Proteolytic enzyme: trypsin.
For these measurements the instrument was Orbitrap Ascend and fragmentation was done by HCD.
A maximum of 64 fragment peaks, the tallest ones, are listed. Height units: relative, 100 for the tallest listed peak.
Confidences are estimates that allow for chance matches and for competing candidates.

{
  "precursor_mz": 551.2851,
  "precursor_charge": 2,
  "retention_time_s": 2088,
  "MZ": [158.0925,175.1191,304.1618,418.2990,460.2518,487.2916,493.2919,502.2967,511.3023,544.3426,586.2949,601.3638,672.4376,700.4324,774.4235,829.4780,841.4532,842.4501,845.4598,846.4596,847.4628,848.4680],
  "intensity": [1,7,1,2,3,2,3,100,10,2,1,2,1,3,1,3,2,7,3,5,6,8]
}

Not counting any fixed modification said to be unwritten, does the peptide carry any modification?
Yes. Present: a TMTpro tag on the N-terminus and phosphorylation on S3.

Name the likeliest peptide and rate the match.
(tmtpro)-IGS(ph)GVER, 99%

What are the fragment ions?
175.12 y1
304.16 y2
460.25 y4
418.30 b1
158.09 y1-17
586.29 y6-98
544.34 b3-98
601.36 b4-98
700.43 b5-98
829.48 b6-98
502.30 p-98(2+)

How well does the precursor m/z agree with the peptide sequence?
A theoretical m/z of 551.2849 puts the error at +0.4 ppm.

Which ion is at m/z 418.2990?
m/z 418.2990 is identified as b1, representing the first residue (I), charge 1+.

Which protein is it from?
Heterogeneous nuclear ribonucleoprotein M (HNRNPM, P52272), residues 479 to 485.